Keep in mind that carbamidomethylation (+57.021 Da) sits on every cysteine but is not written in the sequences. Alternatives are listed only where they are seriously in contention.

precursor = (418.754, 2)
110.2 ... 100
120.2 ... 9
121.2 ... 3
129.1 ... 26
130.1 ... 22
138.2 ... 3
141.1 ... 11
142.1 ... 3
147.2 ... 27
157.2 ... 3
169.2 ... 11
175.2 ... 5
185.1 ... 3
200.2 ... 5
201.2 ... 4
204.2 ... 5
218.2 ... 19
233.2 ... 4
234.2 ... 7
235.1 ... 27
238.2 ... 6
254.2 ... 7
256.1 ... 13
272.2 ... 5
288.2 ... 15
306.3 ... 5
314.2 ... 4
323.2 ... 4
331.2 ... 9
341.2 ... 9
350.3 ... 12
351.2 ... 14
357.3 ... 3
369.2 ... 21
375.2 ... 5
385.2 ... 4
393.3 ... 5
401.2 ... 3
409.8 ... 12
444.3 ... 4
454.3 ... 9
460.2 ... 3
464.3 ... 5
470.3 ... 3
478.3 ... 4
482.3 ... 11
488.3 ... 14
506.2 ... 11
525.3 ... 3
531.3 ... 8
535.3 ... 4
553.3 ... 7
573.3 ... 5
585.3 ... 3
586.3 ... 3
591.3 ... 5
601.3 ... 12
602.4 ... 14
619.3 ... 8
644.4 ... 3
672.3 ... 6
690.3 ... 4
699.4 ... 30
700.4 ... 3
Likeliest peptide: HPASLLAK
ID confidence: high
Intensity explained: 47%
Bonds covered: 7 of 7
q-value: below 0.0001
Order not fixed by the main ion series: none
What each peak is:
110.2 ... 100 = ?
120.2 ... 9 = ?
121.2 ... 3 = ?
129.1 ... 26 = y1-H2O
130.1 ... 22 = ?
138.2 ... 3 = ?
141.1 ... 11 = ?
142.1 ... 3 = ?
147.2 ... 27 = y1
157.2 ... 3 = ?
169.2 ... 11 = ?
175.2 ... 5 = ?
185.1 ... 3 = ?
200.2 ... 5 = y2-H2O
201.2 ... 4 = ?
204.2 ... 5 = ?
218.2 ... 19 = y2
233.2 ... 4 = ?
234.2 ... 7 = ?
235.1 ... 27 = b2
238.2 ... 6 = ?
254.2 ... 7 = ?
256.1 ... 13 = ?
272.2 ... 5 = ?
288.2 ... 15 = b3-H2O
306.3 ... 5 = b3
314.2 ... 4 = y3-NH3
323.2 ... 4 = ?
331.2 ... 9 = y3
341.2 ... 9 = ?
350.3 ... 12 = y7++
351.2 ... 14 = ?
357.3 ... 3 = ?
369.2 ... 21 = ?
375.2 ... 5 = b4-H2O
385.2 ... 4 = ?
393.3 ... 5 = b4
401.2 ... 3 = ?
409.8 ... 12 = parent-H2O++
444.3 ... 4 = y4
454.3 ... 9 = ?
460.2 ... 3 = ?
464.3 ... 5 = ?
470.3 ... 3 = ?
478.3 ... 4 = a5
482.3 ... 11 = ?
488.3 ... 14 = b5-H2O
506.2 ... 11 = b5
525.3 ... 3 = ?
531.3 ... 8 = y5
535.3 ... 4 = ?
553.3 ... 7 = ?
573.3 ... 5 = ?
585.3 ... 3 = ?
586.3 ... 3 = ?
591.3 ... 5 = a6
601.3 ... 12 = b6-H2O
602.4 ... 14 = y6
619.3 ... 8 = b6
644.4 ... 3 = ?
672.3 ... 6 = b7-H2O
690.3 ... 4 = b7
699.4 ... 30 = y7
700.4 ... 3 = y7 M+1

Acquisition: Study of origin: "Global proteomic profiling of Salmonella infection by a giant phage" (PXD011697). Species sampled: Salmonella phage SPN3US. The sample: material: cells; medium: M9CA medium with glucose. The protease here was trypsin. Acquisition instrument: Orbitrap Fusion Lumos. Low-resolution MS/MS; allow 0.5 m/z on fragment masses.